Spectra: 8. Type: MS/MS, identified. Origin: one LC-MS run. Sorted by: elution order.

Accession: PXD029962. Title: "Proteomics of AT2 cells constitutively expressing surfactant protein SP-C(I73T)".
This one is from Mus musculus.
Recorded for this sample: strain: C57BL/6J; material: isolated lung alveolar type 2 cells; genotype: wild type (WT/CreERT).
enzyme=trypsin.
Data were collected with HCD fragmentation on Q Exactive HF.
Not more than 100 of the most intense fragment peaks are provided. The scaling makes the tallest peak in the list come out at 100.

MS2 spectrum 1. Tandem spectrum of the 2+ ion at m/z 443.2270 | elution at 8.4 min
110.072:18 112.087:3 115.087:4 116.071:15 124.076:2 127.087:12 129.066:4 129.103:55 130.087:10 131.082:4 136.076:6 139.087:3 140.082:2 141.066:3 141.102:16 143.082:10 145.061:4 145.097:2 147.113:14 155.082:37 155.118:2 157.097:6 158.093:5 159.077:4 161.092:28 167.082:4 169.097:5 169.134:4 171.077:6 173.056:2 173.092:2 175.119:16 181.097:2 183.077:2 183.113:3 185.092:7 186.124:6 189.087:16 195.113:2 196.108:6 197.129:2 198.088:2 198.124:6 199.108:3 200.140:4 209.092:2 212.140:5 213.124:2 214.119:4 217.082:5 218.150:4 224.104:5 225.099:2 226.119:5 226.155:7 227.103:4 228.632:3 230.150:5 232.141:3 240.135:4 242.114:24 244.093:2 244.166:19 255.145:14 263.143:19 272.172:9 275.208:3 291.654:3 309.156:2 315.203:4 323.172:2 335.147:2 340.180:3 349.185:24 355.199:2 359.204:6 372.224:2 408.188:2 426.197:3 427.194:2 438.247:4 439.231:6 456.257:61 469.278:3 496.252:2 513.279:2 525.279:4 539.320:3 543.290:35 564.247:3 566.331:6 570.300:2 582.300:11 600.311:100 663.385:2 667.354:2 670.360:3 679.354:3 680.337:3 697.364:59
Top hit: TSPGSPSPR
Match confidence: 99%
Modifications: none | Error: +4.8 ppm | Organism: Mus musculus
Fragment annotation:
600.311,y6
456.257,y4
697.364,y7
155.082,internal-PG
543.290,y5
161.092,a2
349.185,y7²⁺
242.114,internal-SPG
263.143,y5-H2O²⁺
189.087,b2
175.119,y1
255.145,y2-NH3
127.087,internal-PG-CO
582.300,y6-H2O
272.172,y2
185.092,internal-SP
359.204,y3
171.077,b2-H2O
439.231,y4-NH3
157.097,internal-SP-CO
158.093,y1-NH3
224.104,internal-SPG-H2O
145.061,internal-GS
167.082,internal-SP-H2O
438.247,y4-H2O
525.279,y5-H2O
340.180,y7-H2O²⁺
228.632,y4²⁺
680.337,y7-NH3
426.197,internal-PGSPS
679.354,y7-H2O
112.087,imm R-NH3
291.654,y6-H2O²⁺

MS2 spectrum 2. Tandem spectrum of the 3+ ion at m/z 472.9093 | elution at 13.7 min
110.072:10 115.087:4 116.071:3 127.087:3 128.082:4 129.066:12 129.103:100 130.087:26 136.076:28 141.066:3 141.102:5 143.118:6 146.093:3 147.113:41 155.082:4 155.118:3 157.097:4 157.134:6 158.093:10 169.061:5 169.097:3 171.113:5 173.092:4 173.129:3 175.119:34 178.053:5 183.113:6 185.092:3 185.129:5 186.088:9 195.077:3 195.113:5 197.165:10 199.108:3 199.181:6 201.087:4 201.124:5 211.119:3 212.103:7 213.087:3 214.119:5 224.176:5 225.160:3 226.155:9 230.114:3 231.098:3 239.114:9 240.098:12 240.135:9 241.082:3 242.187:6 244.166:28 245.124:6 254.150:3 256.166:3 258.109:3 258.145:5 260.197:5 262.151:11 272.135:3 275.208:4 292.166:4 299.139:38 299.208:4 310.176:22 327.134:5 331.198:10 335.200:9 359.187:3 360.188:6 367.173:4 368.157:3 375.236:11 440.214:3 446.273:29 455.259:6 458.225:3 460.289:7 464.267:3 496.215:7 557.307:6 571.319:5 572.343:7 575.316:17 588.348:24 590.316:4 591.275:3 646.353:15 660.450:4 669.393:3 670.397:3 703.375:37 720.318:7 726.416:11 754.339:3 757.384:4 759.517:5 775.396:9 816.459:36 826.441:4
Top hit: QQQEKEAEALSR
Match confidence: 99%
Modifications: none | Error: +3.9 ppm | Organism: Mus musculus
Fragment annotation:
175.119,y1
446.273,y4
575.316,y5
646.353,y6
240.098,b2-NH3
262.151,y2
375.236,y3
158.093,y1-NH3
239.114,b2-H2O
775.396,y7
496.215,b4-H2O
245.124,y2-NH3
557.307,y5-H2O
367.173,b3-H2O
757.384,y7-H2O
458.225,internal-EKEA
754.339,b6-NH3
368.157,b3-NH3

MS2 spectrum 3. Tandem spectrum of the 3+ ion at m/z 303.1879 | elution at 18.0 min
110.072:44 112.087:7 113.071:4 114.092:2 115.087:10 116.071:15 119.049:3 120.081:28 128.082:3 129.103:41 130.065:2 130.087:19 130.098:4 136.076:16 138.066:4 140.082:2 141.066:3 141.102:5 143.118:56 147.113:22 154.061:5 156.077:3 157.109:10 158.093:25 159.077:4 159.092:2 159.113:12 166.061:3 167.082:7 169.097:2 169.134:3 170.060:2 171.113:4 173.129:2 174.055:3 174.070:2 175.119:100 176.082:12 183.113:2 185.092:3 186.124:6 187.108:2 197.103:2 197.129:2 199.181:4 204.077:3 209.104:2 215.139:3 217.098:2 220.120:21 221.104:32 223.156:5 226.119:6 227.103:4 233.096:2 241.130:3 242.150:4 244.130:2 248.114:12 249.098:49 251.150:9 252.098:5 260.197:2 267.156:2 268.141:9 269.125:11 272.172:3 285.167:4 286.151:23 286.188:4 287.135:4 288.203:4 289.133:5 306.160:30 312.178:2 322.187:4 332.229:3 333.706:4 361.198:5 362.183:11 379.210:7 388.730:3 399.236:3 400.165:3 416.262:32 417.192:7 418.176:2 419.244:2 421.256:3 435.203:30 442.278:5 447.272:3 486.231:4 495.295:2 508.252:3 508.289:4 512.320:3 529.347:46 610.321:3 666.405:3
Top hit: LQHLIQR
Match confidence: 95%
Modifications: none | Error: +2.1 ppm | Organism: Mus musculus
Fragment annotation:
175.119,y1
529.347,y4
110.072,imm H
416.262,y3
158.093,y1-NH3
286.151,y2-NH3
362.183,b3-NH3
157.109,y1-H2O
379.210,b3
112.087,imm R-NH3
361.198,b3-H2O
242.150,b2
333.706,y5²⁺
285.167,y2-H2O
666.405,y5
512.320,y4-NH3
399.236,y3-NH3

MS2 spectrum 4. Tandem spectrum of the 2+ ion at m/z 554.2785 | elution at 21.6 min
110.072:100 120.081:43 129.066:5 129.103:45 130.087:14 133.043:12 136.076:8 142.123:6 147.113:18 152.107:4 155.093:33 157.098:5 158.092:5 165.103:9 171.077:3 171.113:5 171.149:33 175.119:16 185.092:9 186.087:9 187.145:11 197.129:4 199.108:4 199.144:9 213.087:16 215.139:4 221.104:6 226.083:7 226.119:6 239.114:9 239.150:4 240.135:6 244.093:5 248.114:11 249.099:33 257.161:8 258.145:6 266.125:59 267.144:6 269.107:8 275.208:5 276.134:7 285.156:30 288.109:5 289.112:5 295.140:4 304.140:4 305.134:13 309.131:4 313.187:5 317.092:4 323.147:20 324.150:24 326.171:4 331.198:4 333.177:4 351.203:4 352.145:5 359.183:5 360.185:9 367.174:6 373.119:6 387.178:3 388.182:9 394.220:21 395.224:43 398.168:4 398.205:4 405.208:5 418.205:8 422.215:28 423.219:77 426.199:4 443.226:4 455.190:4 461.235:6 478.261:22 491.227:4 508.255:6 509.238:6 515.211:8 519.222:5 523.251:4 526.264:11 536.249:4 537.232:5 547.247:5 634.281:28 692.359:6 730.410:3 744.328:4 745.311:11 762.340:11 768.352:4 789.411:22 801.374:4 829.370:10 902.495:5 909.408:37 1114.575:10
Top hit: VVFQSENER
Match confidence: 99%
Modifications: none | Error: +6.1 ppm | Organism: Mus musculus
Fragment annotation:
120.081,imm F
909.408,y7
171.149,a2
634.281,y5
175.119,y1
762.340,y6
745.311,y6-NH3
199.144,b2
418.205,y3
547.247,y4
158.092,y1-NH3
309.131,y5-NH3²⁺
744.328,y6-H2O
Probably co-isolated: THQVSAAPTSSAGDGFK, 3+, precursor 554.27. Ions: y1 147.113, b2 239.114, y3 351.203, b3 367.174, y5 523.251, y8 768.352

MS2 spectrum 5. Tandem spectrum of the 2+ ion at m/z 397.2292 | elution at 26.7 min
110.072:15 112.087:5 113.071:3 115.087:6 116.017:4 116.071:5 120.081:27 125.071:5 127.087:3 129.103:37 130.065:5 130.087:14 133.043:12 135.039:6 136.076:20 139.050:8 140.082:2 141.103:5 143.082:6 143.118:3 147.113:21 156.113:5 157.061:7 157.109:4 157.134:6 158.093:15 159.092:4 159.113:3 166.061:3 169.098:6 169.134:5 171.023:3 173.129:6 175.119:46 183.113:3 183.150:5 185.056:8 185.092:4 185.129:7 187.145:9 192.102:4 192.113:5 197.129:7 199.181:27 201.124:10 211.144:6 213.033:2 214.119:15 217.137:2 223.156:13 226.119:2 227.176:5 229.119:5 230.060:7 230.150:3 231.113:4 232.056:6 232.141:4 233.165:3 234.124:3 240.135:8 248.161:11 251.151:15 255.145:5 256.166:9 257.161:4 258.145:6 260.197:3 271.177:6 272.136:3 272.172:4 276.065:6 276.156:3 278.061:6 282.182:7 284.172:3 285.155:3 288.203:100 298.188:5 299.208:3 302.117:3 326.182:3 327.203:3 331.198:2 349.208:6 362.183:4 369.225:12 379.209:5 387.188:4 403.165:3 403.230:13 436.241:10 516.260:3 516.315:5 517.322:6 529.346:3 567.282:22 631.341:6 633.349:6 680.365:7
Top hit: LLMSTTK
Match confidence: 99%
Modifications: none | Error: +2.9 ppm | Organism: Mus musculus
Fragment annotation:
129.103,y1-H2O
199.181,a2
567.282,y5
147.113,y1
130.087,y1-NH3
248.161,y2
436.241,y4
680.365,y6
349.208,y3
227.176,b2
230.150,y2-H2O
331.198,y3-H2O

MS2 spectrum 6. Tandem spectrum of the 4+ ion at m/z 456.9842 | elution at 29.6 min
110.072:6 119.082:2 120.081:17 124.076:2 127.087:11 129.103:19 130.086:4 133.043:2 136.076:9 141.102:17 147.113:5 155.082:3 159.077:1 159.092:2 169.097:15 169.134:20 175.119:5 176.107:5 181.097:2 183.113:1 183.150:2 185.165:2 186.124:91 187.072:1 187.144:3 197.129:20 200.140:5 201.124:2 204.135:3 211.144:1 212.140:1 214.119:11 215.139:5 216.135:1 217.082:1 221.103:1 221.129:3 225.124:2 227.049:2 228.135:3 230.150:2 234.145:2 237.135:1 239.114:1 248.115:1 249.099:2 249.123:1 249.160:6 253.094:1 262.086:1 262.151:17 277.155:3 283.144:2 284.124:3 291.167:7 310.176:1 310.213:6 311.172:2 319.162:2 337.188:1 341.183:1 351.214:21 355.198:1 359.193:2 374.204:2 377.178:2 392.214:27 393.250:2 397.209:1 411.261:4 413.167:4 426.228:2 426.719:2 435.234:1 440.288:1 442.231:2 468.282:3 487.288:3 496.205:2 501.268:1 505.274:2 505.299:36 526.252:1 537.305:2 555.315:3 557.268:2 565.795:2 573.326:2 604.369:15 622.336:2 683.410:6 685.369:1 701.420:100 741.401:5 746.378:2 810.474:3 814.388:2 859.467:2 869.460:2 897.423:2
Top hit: IPGEETDTIQHVKDSR
Match confidence: 90%
Modifications: none | Error: +3.5 ppm | Organism: Mus musculus
Fragment annotation:
262.151,y2
169.097,y4³⁺
110.072,imm H
175.119,y1
741.401,y6
505.274,y4
426.719,y7-NH3²⁺
869.460,y7
183.150,a2
426.228,y7-H2O²⁺
377.178,y3
397.209,b4
526.252,b5
211.144,b2
435.234,y7²⁺
Probably co-isolated: NVPVITGSK, 2+, precursor 457.77. Ions: y1 147.113, b2 214.119, y2 234.145, y3 291.167, b3 311.172, y4 392.214, y5 505.299, y6 604.369, y7 701.420

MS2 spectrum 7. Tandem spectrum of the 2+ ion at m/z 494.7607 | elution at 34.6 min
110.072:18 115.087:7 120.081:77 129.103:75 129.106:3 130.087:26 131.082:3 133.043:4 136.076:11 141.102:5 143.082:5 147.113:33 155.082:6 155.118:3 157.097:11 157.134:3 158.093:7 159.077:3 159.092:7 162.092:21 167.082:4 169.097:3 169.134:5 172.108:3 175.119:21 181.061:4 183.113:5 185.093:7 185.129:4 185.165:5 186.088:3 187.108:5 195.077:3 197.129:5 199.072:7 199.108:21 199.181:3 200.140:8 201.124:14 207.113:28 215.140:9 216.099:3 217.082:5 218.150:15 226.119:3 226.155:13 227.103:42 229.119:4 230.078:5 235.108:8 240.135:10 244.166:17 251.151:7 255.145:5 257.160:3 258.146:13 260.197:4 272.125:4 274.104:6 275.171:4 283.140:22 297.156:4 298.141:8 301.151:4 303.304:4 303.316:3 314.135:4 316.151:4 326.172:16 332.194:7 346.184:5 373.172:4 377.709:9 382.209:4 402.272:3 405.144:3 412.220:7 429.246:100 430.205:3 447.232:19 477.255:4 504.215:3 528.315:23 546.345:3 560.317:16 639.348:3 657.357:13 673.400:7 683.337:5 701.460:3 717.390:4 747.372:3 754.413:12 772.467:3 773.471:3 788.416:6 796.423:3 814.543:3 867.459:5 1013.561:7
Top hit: FSPEVPGQK
Match confidence: 99%
Modifications: none | Error: +4.3 ppm | Organism: Mus musculus
Fragment annotation:
429.246,y4
120.081,imm F
129.103,y1-H2O
147.113,y1
207.113,a2
130.087,y1-NH3
528.315,y5
283.140,internal-PGQ
326.172,internal-PEV
657.357,y6
258.146,y2-NH3
754.413,y7
377.709,y7²⁺
235.108,b2
332.194,y3
412.220,y4-NH3
275.171,y2
382.209,internal-VPGQ
314.135,internal-SPE
257.160,y2-H2O
639.348,y6-H2O

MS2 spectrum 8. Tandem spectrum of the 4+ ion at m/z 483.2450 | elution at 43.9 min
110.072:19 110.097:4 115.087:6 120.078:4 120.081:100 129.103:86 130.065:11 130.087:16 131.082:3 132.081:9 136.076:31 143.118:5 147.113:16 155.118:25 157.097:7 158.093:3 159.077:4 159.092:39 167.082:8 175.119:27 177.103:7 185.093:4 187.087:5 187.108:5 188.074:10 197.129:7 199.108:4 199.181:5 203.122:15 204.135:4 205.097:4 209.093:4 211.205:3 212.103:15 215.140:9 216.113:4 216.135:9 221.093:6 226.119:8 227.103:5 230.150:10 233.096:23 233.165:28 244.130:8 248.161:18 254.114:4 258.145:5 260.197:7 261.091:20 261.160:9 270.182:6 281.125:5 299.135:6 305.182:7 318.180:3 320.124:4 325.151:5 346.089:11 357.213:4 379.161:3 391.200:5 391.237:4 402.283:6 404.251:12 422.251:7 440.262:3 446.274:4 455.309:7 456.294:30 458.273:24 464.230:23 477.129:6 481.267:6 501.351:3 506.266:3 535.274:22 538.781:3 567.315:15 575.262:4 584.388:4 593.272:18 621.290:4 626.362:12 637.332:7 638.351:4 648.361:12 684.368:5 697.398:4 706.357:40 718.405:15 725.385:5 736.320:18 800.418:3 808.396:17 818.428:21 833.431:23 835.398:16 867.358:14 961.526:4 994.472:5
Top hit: KGVHAEEGWPNSAYGVTK
Match confidence: 99%
Modifications: none | Error: +6.6 ppm | Organism: Mus musculus
Fragment annotation:
129.103,y1-H2O
159.092,imm W
136.076,imm Y
110.072,imm H
248.161,y2
808.396,b8
130.087,y1-NH3
147.113,y1
567.315,y5
404.251,y4
230.150,y2-H2O
422.251,b4
725.385,y7
994.472,b9
638.351,y6
Probably co-isolated: MELEAMSR, 2+, precursor 483.72. Ions: y1 175.119, b2 261.091, y4 464.230, y5 593.272, y6 706.357, y7 835.398